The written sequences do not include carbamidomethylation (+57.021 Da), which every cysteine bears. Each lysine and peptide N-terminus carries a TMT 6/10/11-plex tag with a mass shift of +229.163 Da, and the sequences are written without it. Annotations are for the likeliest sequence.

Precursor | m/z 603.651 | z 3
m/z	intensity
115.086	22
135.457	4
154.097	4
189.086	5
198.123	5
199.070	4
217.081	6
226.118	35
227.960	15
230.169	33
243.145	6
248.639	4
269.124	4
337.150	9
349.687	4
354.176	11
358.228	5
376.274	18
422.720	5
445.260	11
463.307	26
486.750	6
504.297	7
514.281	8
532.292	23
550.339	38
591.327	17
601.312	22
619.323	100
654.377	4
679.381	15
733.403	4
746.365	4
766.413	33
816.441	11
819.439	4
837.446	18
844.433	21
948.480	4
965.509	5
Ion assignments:
189.086,int(SE-28)
198.123,int(PQ-28)
199.070,int(SE-18)
217.081,int(SE)
226.118,int(PQ)
230.169,cleaved tag
354.176,int(PQQ)
358.228,b1
376.274,y1
445.260,b2
463.307,y2
504.297,a3
514.281,b3-18
532.292,b3
550.339,y3
591.327,a4
601.312,b4-18
619.323,b4
679.381,y4
766.413,y5
816.441,a6
819.439,y6-18
837.446,y6
844.433,b6
948.480,y7-17
965.509,y7
Hits:
1. QSSSPQQASESSK 99%
Molecular formula: C68[13C]8H127N19[15N]2O29; Monoisotopic mass: 1807.9318 Da; Intensity explained: 84%; Bonds covered: 11 of 12; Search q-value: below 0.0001

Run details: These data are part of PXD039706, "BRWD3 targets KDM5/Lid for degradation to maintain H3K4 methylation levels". In terms of species, the sample is from Drosophila melanogaster. Sample conditions: material: embryos; time: 18-24 h after egg laying; extract: anti-HA immunoprecipitation; mixed conditions: BRWD3-HA IP and Oregon-R control IP, 3 replicates each. The proteins underwent trypsin digestion. The spectra come from Orbitrap Fusion, and fragmentation was by HCD.